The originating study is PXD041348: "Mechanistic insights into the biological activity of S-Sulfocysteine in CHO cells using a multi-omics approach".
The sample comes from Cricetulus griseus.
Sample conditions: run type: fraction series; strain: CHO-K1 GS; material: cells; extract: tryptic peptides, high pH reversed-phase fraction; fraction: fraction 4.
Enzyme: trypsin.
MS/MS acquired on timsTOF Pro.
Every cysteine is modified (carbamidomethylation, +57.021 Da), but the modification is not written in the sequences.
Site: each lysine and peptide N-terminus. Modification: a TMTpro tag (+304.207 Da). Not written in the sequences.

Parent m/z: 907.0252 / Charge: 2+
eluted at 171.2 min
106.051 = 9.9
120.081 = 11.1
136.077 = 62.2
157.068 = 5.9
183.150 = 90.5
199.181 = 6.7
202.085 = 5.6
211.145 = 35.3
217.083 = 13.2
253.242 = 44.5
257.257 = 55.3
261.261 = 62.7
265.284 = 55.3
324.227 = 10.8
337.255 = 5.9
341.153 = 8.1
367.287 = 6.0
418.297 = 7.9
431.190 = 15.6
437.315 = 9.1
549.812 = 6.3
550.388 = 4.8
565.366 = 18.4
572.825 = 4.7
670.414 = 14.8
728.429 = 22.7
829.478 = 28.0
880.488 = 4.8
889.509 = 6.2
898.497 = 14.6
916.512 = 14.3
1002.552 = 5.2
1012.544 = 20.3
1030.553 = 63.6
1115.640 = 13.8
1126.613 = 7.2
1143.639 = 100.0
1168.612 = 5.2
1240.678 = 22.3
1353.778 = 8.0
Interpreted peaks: 106.05 (y1), 120.08 (imm(F)), 136.08 (imm(Y)), 183.15 (IP-CO internal), 211.15 (IP internal), 217.08 (y2-NH3), 324.23 (IPI internal), 418.30 (b1), 437.32 (IPII internal), 565.37 (b2), 670.41 (y6), 728.43 (b3), 829.48 (b4), 916.51 (b5), 1002.55 (a6), 1012.54 (b6-H2O), 1030.55 (b6), 1115.64 (a7), 1126.61 (b7-NH3), 1143.64 (b7), 1240.68 (b8), 1353.78 (b9)
Suggested sequence: LFYTSNIPIILQS (firm, 99%)
Formula: C80[13C]7H138N16[15N]2O23 | Calculated mass: 1812.0358 Da | Bond coverage: 10 of 12 | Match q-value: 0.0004 | Termini: one end was not made by the enzyme